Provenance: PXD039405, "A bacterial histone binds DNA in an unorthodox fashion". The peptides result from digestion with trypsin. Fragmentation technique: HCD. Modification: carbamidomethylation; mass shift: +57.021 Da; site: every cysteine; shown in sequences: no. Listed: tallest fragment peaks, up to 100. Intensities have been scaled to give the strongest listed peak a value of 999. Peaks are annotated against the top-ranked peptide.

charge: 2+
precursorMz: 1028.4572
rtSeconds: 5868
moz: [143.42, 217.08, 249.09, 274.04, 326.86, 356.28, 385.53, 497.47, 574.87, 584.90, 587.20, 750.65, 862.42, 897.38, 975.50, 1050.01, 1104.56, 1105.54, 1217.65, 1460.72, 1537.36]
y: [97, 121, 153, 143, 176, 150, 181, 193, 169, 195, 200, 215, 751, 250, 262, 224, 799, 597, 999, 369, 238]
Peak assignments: y11 at 1217.65 | y10 at 1104.56 | y8 at 862.42 | y13 at 1460.72 | y9 at 975.50 | internal TM(ox) at 249.09 | b2 at 217.08
Peptide: SEMTM(ox)NEIEIDSNQLSAK - 60%; SEM(ox)TMNEIEIDSNQLSAK - 30%
The fragments leave the site open.
Protein: ABC transporter permease (B9G79_08205, A0A1Z3N7X8)
Taxon: Bdellovibrio bacteriovorus
Measured neutral mass: 2054.900 Da